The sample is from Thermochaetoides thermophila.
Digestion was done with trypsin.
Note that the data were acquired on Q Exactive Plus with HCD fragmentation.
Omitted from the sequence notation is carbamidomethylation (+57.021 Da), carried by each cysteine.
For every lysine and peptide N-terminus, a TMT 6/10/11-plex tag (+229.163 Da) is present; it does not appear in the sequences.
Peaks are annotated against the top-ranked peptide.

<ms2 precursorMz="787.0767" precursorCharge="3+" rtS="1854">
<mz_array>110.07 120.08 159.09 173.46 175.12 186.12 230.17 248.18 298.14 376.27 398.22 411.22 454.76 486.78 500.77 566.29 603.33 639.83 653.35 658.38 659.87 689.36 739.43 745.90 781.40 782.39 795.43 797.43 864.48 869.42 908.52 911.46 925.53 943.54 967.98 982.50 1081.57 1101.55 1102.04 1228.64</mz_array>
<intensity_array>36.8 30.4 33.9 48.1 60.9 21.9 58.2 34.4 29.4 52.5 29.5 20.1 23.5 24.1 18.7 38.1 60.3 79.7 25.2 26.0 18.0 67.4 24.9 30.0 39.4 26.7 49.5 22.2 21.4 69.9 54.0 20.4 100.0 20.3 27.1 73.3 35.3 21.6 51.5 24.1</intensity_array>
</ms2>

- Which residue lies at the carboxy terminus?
  R = arginine.

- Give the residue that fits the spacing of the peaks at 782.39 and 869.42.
  Measured gap 87.03 versus residue mass 87.03: a match to serine (S).

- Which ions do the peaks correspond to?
  110.07 (H immonium), 120.08 (F immonium), 159.09 (W immonium), 175.12 (y1), 230.17 (tag ion), 398.22 (b2-H2O), 500.77 (b6^2), 566.29 (b7^2), 639.83 (b8^2), 653.35 (y5), 689.36 (b9^2), 745.90 (b10^2), 781.40 (precursor-NH3^3), 782.39 (y6), 797.43 (b5-NH3), 869.42 (y7), 967.98 (b14^2), 982.50 (y8), 1081.57 (y9), 1228.64 (y10)

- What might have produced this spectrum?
  #1 ADRELWMFVLSENNIHR (prob. 99%)

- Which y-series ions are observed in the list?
  y1, y5, y6, y7, y8, y9 and y10.

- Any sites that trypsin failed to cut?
  Total missed: 1 (after R3).